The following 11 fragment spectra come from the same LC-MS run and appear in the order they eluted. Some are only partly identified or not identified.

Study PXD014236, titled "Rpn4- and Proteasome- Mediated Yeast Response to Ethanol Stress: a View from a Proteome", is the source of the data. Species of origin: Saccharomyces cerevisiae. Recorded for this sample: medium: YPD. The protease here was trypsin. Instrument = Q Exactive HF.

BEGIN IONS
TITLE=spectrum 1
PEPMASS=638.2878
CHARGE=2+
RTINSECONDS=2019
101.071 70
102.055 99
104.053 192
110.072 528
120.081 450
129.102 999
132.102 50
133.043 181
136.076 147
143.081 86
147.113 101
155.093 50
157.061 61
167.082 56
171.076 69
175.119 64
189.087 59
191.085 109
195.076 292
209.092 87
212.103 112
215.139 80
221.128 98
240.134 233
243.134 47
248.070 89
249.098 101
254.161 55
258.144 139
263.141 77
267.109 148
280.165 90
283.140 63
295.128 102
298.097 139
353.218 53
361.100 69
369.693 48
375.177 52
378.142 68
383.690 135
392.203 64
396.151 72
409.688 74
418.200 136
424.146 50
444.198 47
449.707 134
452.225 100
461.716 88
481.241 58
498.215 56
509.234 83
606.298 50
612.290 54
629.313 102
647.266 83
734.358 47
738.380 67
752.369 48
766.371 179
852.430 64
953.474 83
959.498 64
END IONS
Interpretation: KEIEEHC(cam)SML (99%)
Bond coverage: 5 of 9 | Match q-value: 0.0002 | Protein's organism: Saccharomyces cerevisiae | Residues the ladder does not order: K1-E2, I3-E5, C7-S8
Marked peaks:
102.06 immonium E
104.05 immonium M
110.07 immonium H
132.10 y1
133.04 immonium C(cam)
240.13 b2-H2O
258.14 b2
263.14 y2
353.22 b3-H2O
375.18 b6-NH3++
378.14 int. EEH-H2O
383.69 b6++
396.15 int. EEH
498.22 b8-H2O++
509.23 int. IEEH
612.29 b5-NH3
629.31 b5
647.27 y5
738.38 a6
766.37 b6

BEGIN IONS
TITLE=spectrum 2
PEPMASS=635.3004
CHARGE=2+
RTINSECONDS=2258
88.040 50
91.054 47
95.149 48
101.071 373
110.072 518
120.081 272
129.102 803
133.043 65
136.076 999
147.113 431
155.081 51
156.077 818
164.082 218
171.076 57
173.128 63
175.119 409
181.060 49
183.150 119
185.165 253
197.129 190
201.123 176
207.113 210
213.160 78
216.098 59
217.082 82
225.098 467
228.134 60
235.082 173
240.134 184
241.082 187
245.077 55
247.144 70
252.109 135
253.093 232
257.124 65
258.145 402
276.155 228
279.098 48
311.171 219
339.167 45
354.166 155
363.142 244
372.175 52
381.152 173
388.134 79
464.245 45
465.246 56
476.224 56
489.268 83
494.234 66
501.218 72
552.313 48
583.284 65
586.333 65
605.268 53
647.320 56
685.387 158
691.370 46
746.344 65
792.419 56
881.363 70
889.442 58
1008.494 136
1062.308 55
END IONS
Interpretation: N(deam)HQLEEEIEK (50%) or NHQ(deam)LEEEIEK (45%)
Protein's organism: Saccharomyces cerevisiae
Marked peaks, taking the likeliest candidate:
88.04 a1
101.07 immonium Q
110.07 immonium H
129.10 y1-H2O
147.11 y1
225.10 a2
235.08 b2-H2O
253.09 b2
258.15 y2-H2O
276.16 y2
354.17 int. LEE-H2O
363.14 b3-H2O
372.18 int. LEE
381.15 b3
388.13 int. EEE
476.22 b4-H2O
494.23 b4
501.22 int. LEEE
605.27 b5-H2O
647.32 y5
881.36 b7
889.44 y7

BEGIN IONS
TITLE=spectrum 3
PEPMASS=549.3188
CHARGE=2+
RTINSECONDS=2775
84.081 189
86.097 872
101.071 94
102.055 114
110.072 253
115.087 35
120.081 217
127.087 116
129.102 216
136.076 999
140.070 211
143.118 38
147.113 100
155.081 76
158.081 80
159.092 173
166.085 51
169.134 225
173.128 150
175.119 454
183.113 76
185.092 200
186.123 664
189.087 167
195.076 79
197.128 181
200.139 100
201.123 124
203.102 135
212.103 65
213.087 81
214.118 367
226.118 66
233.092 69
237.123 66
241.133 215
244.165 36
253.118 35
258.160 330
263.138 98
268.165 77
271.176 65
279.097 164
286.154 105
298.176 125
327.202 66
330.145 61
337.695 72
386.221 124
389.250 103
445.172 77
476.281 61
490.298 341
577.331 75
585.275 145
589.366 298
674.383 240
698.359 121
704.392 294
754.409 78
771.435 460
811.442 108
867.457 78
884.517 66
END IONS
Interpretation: NVLPPTVTTR (99%)
Bond coverage: 6 of 9 | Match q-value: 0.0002 | Protein's organism: Saccharomyces cerevisiae | Residues the ladder does not order: N1-V2, V7-T9
Marked peaks:
86.10 immonium L/I
175.12 y1
186.12 a2
214.12 b2
298.18 int. PTV
327.20 b3
337.70 y6++
386.22 y7++
476.28 y4
577.33 y5
674.38 y6
704.39 b7-NH3
754.41 y7-NH3
771.44 y7
884.52 y8

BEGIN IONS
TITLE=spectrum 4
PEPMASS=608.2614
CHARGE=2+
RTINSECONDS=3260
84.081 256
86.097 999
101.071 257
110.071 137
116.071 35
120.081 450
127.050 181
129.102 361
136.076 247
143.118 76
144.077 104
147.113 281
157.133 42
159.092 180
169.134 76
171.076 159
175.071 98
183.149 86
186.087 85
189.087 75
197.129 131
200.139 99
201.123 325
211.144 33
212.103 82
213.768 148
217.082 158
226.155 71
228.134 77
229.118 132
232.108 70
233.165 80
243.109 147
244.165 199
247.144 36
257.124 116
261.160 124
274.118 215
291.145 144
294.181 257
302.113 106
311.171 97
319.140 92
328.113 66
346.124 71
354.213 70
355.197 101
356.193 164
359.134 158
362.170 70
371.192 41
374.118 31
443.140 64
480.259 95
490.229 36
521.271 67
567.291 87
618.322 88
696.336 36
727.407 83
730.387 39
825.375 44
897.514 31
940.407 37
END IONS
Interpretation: SSTDEESWFK (99%)
Bond coverage: 8 of 9 | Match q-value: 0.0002 | Protein's organism: Saccharomyces cerevisiae | Residues the ladder does not order: none
Marked peaks:
84.08 immonium K-NH3
120.08 immonium F
129.10 y1-H2O
147.11 y1
159.09 immonium W
175.07 b2
294.18 y2
480.26 y3
567.29 y4
696.34 y5
825.38 y6
940.41 y7

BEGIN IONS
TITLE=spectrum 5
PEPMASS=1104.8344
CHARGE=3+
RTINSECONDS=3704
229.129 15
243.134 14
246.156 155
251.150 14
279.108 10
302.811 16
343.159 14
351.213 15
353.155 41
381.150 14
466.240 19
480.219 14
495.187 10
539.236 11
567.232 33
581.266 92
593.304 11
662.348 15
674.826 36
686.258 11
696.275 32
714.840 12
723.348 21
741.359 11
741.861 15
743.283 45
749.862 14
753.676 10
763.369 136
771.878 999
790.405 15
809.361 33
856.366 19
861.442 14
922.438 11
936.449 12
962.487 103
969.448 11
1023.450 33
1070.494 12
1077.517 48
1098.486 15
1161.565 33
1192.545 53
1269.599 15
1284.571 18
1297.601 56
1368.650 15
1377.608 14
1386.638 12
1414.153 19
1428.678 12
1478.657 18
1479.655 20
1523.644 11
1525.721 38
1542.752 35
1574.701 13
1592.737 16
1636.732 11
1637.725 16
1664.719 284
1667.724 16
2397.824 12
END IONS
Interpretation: GEGHWEILGVMPC(cam)M(ox)DPPRDDTAQTINEAR isolated at M+1 (50%) or GEGHWEILGVM(ox)PC(cam)MDPPRDDTAQTINEAR isolated at M+1 (10%)
Marked peaks, taking the likeliest candidate:
229.13 y2-NH3
246.16 y2
353.16 a4
381.15 b4
539.24 a5
567.23 b5
696.28 b6
809.36 b7
922.44 b8
1098.49 p-H2O+++
1525.72 y26-H2O++
1664.72 b15-CH4SO

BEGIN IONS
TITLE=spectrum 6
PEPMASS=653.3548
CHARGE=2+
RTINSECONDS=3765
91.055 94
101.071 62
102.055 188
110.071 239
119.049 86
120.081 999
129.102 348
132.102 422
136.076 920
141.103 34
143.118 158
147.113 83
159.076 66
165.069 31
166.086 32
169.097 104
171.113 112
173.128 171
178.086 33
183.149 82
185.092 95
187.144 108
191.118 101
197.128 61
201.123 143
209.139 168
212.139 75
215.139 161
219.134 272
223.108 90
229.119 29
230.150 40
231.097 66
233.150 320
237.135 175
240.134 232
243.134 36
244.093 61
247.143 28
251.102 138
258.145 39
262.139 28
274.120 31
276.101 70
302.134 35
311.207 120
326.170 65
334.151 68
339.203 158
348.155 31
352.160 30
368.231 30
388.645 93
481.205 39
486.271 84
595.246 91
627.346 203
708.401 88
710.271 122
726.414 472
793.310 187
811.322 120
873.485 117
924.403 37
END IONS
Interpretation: TGTKPAAVFAETL (99%)
Bond coverage: 6 of 12 | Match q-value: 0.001 | Protein's organism: Saccharomyces cerevisiae | Residues the ladder does not order: T1-G2, T3-A7, A10-E11
Marked peaks:
102.06 immonium E
120.08 immonium F
132.10 y1
159.08 b2
215.14 y2-H2O
233.15 y2
240.13 int. PAA
302.13 int. AET
339.20 int. PAAV
348.16 int. FAE
368.23 int. KPAA
486.27 int. PAAVF
627.35 b7
708.40 b8-H2O
726.41 b8
873.49 b9

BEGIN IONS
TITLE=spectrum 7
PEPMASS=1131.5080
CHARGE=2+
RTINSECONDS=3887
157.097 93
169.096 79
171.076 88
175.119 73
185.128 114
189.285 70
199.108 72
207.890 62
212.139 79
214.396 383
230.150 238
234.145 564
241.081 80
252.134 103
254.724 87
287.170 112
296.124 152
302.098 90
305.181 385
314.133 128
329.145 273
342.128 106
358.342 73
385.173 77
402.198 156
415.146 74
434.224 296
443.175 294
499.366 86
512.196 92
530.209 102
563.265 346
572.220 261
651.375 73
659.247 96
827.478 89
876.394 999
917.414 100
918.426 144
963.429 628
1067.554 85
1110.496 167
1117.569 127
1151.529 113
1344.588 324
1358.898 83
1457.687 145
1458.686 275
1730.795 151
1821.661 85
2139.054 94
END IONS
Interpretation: TKGDEGTLDSFFSPSEEEASK isolated at M+1 (99%)
Bond coverage: 12 of 20 | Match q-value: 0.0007 | Protein's organism: Saccharomyces cerevisiae | Residues the ladder does not order: T1-K2, G6-D9, S10-F11, P14-E16, S20-K21
Marked peaks:
212.14 b2-H2O
230.15 b2
234.15 y2
287.17 b3
296.12 int. PSE-H2O
302.10 int. GDE
305.18 y3
314.13 int. PSE
385.17 b4-NH3
402.20 b4
434.22 y4
443.18 int. PSEE
563.27 y5
572.22 int. PSEEE
876.39 y8
917.41 b9
918.43 b9 iso1
963.43 y9
1110.50 y10
1151.53 b11
1344.59 y12
1730.80 y16

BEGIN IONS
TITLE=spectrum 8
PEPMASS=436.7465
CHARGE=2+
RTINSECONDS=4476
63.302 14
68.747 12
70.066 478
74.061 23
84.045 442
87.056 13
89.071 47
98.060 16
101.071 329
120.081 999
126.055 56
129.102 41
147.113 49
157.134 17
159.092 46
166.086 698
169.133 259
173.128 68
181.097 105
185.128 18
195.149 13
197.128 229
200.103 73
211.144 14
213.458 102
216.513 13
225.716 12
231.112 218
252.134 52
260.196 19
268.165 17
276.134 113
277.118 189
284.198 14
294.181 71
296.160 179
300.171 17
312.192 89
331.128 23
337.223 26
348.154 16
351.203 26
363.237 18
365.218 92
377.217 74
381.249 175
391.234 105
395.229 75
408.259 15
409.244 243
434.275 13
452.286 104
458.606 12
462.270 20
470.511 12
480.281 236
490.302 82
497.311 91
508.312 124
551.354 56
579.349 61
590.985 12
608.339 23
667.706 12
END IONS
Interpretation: VPPTIAQF (99%)
Bond coverage: 6 of 7 | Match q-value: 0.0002 | Residues the ladder does not order: V1-P2
Marked peaks:
70.07 immonium P
74.06 immonium T
84.05 immonium Q-NH3
101.07 immonium Q
120.08 immonium F
157.13 int. IA-CO
166.09 y1
169.13 a2
185.13 int. IA
197.13 b2
200.10 int. AQ
276.13 y2-H2O
277.12 y2-NH3
294.18 b3
296.16 int. PPT
312.19 int. PTI
348.15 y3-NH3
377.22 b4-H2O
395.23 b4
409.24 int. PPTI
480.28 int. PPTIA
490.30 b5-H2O
508.31 b5
551.35 a6
579.35 b6
608.34 int. PPTIAQ

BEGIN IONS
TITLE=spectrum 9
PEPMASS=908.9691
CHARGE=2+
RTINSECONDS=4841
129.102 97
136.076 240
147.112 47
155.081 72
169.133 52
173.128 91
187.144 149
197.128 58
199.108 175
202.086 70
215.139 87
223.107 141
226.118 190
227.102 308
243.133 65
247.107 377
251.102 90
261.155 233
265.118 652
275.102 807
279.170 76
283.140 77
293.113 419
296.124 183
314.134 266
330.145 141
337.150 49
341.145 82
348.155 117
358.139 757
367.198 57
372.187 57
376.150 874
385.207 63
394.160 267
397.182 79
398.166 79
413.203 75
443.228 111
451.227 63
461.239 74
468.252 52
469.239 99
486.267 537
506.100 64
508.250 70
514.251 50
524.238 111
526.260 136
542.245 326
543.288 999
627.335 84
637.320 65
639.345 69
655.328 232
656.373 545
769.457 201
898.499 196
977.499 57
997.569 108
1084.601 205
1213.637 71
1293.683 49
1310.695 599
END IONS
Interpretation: EYTLPESVEILGPQNK (99%)
Bond coverage: 13 of 15 | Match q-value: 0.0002 | Protein's organism: Saccharomyces cerevisiae | Residues the ladder does not order: E1-Y2, P13-Q14
Marked peaks:
129.10 y1-H2O
136.08 immonium Y
147.11 y1
155.08 int. GP
187.14 int. TL-CO
197.13 int. TL-H2O
199.11 int. PE-CO
215.14 int. TL
226.12 int. PQ
227.10 int. PE
243.13 int. EI
261.16 y2
265.12 a2
275.10 b2-H2O
283.14 int. GPQ
293.11 b2
296.12 int. PES-H2O
314.13 int. PES
372.19 y3-NH3
376.15 b3-H2O
394.16 b3
397.18 int. GPQN
413.20 int. PESV
469.24 y4-NH3
486.27 y4
526.26 y5-NH3
542.25 int. PESVE
543.29 y5
639.35 y6-NH3
655.33 int. PESVEI
656.37 y6
769.46 y7
898.50 y8
997.57 y9
1084.60 y10
1213.64 y11
1310.70 y12

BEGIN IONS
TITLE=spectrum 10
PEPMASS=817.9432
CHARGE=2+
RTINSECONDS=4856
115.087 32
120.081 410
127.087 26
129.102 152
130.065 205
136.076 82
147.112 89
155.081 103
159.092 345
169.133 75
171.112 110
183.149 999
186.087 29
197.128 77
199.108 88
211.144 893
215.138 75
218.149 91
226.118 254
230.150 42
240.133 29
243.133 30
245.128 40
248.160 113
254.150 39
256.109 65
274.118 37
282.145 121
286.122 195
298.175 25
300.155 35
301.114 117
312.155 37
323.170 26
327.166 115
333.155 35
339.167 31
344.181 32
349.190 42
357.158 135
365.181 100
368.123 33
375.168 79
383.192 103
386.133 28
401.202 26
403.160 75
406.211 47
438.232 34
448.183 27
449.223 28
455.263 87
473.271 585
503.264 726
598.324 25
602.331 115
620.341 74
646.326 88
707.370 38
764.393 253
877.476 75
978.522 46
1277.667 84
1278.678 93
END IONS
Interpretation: PLFPTTTIGSFPQTK (99%)
Bond coverage: 11 of 14 | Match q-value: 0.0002 | Protein's organism: Saccharomyces cerevisiae | Residues the ladder does not order: P1-L2, P12-Q13
Marked peaks:
120.08 immonium F
129.10 y1-H2O
147.11 y1
171.11 int. IG
183.15 a2
197.13 int. TI-H2O
199.11 int. PT
211.14 b2
215.14 int. TI
226.12 int. PQ
230.15 y2-H2O
245.13 int. FP
248.16 y2
282.15 int. PTT-H2O
300.16 int. PTT
327.17 int. PQT
401.20 int. PTTT
455.26 b4
473.27 y4
602.33 y5-H2O
620.34 y5
707.37 y6
764.39 y7
877.48 y8
978.52 y9
1277.67 y12
1278.68 y12 iso1

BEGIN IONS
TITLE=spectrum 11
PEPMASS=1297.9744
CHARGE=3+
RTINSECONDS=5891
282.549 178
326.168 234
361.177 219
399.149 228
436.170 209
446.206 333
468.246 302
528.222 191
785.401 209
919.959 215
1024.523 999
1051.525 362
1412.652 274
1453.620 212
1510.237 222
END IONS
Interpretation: AMKDPEVAAIMQDPVMQSILQQAQQNPAALQEHMK isolated at M+2 (55%)
Marked peaks:
326.17 int. PEV
446.21 b4
468.25 int. PEVAA
785.40 y6
1024.52 y9